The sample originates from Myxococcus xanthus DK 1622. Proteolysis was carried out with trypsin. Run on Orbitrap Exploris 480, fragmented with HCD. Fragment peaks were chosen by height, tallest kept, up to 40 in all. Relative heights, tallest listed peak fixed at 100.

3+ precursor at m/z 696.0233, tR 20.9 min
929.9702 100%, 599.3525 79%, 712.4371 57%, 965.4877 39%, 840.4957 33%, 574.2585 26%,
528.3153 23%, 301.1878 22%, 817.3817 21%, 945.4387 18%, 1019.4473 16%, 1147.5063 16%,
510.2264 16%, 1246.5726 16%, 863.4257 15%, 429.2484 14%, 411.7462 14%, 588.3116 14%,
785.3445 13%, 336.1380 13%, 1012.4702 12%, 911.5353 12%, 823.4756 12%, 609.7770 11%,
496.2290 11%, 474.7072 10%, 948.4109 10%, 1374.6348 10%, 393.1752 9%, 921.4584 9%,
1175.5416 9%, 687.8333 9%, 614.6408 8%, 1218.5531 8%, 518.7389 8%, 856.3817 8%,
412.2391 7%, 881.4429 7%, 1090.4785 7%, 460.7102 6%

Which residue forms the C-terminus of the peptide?
K, that is, lysine.

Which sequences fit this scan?
GVAPVDRSDDYAQIAVQGPK
Probability correct: 99%

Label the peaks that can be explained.
- y3, 301.1878
- y4, 429.2484
- y5, 528.3153
- y6, 599.3525
- y7, 712.4371
- y8, 840.4957
- y9, 911.5353
- y16++, 881.4429
- y17++, 929.9702
- y18++, 965.4877
- b10, 1012.4702
- b11, 1175.5416
- b12, 1246.5726
- b13, 1374.6348
- y8-NH3, 823.4756
- y8-NH3++, 412.2391
- y13-NH3++, 687.8333
- y17-NH3++, 921.4584